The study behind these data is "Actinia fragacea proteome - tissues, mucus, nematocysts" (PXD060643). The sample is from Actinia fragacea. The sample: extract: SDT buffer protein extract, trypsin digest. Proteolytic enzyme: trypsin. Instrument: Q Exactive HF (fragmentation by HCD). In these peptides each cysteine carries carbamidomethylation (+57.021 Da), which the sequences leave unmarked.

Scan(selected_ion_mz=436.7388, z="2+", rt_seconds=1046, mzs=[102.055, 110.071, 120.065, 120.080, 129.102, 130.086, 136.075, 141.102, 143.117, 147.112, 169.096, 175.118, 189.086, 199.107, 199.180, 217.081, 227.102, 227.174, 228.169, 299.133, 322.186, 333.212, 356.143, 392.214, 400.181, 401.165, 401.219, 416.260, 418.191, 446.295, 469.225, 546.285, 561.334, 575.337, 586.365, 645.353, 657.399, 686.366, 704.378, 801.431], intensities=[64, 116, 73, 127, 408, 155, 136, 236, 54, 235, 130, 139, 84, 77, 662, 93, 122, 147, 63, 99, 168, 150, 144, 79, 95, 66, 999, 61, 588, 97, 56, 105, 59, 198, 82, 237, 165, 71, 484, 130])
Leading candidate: APEEISVK (99%)
Mods: none; Formula: C38H65N9O14; Theoretical neutral mass: 871.4651 Da; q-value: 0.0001; Source protein: LOW QUALITY PROTEIN: heat shock protein Hsp-16.2-like (LOC116294952, A0A6P8HQ65); Observed mass: 871.463 Da; Termini: one end was not made by the enzyme; Order taken from the database: S6-V7
Assigned peaks:
- y1 +K, 147.112
- y3 +SV, 333.212
- y4 +I, 446.295
- y5 +E, 575.337
- y6 +E, 704.378
- y7 +P, 801.431
- y7++, 401.219
- b2 +AP, 169.096
- y1-H2O, 129.102
- y1-NH3, 130.086
- y2-H2O, 228.169
- y6-H2O, 686.366
- y7-H2O++, 392.214
- a2, 141.102
- internal PE-CO, 199.107
- internal PE, 227.102
- internal PEE, 356.143
- internal PEEI, 469.225
- immonium E, 102.055